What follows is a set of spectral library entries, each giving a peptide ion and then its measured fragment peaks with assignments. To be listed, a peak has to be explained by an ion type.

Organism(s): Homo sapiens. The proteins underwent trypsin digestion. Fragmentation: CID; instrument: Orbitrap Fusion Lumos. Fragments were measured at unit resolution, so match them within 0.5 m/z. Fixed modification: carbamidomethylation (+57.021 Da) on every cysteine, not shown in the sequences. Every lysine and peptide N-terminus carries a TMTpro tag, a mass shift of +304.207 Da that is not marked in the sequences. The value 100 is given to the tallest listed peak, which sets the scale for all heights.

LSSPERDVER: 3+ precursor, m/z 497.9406
175.15|24 y1
337.74|20 y5^2
403.26|29 y3
404.30|6 y3 13C
487.27|7 b2-H2O
488.00|22 b6^2
492.17|35 p-H2O^3
518.23|9 y4
545.37|59 b7^2
564.48|5 a3
574.32|5 b3-H2O
592.39|17 b3
594.78|12 b8^2
659.37|100 b9^2
818.47|7 b5
Est. probability: 0.99

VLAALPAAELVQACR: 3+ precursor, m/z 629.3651
335.12|28 y2
406.22|42 y3
470.80|13 b7^2
506.30|23 b8^2
534.33|53 y4
535.35|9 y4 13C
558.00|64 y10^2
570.84|66 b9^2
659.43|17 b4
676.52|7 y13-H2O^2
676.96|100 b11^2
733.12|5 y14-H2O^2
746.34|6 y6
772.55|70 b5
773.56|17 b5 13C
776.50|56 b13^2
856.55|8 b14^2
875.44|8 y7
946.46|6 y8
1114.59|17 y10
1115.56|6 y10 13C
Est. probability: 0.99

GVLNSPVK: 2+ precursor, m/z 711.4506
362.13|22 b1
433.35|20 a2 or y1-H2O
451.36|76 y1
461.34|35 b2
462.28|12 b2 13C
574.32|48 b3
647.39|100 y3
688.41|57 b4
689.48|13 b4 13C
702.79|80 p-H2O^2
703.40|16 p-NH3^2
734.41|33 y4
775.42|59 b5
848.65|44 y5
961.55|52 y6
971.67|72 b7
Est. probability: 0.99